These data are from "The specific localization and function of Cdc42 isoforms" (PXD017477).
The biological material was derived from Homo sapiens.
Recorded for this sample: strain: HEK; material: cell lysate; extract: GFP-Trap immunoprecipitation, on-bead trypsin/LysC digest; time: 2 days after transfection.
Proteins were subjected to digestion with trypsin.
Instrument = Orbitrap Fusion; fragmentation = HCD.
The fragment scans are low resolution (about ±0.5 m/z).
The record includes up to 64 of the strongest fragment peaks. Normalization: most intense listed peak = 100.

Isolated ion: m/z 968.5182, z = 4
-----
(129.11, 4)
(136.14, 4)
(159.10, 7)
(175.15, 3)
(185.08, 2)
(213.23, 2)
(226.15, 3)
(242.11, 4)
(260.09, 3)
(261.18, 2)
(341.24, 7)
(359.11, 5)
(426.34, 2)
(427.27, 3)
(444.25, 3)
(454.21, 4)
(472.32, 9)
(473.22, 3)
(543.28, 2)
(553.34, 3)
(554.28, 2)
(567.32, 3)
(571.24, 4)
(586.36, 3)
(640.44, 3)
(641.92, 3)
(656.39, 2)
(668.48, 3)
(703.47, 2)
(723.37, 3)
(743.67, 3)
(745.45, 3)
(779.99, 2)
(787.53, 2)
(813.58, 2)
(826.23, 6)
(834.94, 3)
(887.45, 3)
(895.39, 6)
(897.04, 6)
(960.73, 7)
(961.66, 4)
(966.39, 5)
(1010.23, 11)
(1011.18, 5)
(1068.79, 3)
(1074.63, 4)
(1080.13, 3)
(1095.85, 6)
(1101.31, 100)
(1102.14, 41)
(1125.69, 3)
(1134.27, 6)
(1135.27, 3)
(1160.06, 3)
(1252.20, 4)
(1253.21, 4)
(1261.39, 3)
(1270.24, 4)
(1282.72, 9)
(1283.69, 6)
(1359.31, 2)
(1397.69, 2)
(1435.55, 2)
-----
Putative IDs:
1. DGSVLVPPALQSYLGTDRITAPTHVPLQYIGPNQPR, high
PTMs: none
Chemical formula: C174H276N48O52
Precursor mass error: +0.2 ppm
Intensity explained: 42%
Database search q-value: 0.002
Species: Homo sapiens
Stretches of unproven order: D1-S3, P7-V25, P26-P35
Explained peaks: 175.15: y1+ +R, 1282.72: y11+, 641.92: y11++, 1101.31: y30+++, 260.09: b3+ +DGS, 359.11: b4+ +V, 472.32: b5+ +L, 571.24: b6+ +V, 242.11: b3-H2O+, 454.21: b5-H2O+, 553.34: b6-H2O+, 136.14: Imm-Y, 473.22: b5+ 13C, 1283.69: y11+ 13C